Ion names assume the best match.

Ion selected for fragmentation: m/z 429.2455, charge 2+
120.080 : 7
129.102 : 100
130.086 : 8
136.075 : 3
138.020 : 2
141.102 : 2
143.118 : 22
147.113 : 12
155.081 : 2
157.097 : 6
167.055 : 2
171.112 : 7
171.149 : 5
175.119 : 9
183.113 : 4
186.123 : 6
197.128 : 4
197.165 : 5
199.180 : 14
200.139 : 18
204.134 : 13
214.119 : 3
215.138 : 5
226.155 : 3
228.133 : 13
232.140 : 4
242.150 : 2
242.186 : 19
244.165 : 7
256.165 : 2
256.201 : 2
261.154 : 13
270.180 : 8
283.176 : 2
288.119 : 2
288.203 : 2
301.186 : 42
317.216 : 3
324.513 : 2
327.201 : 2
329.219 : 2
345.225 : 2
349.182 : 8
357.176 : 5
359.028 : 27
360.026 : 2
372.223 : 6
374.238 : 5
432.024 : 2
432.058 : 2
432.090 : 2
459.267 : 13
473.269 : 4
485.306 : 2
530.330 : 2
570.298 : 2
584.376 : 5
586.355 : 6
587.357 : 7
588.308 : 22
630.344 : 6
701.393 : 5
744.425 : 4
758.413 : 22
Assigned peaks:
175.119,y1
232.140,y2
345.225,y3
459.267,y4
588.308,y5
701.393,y6
758.413,y7
157.097,b2
270.180,b3
570.298,y5-18
129.102,a2
242.186,a3
357.176,internal IEN
Best candidate: VGIENIGR
Reliability: 99%
Competing matches: none in contention
Modified residues: none | Calculated monoisotopic mass: 856.4767 Da | Explained intensity: 39% | Bonds covered: 7 of 7 | Neutral mass: 856.476 Da | Order taken from the database: none

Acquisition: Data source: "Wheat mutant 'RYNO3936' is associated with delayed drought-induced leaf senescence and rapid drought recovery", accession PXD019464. The sample is from Triticum aestivum. Experimental condition: material: leaf. Protease for the digest: trypsin. Run on Orbitrap Fusion.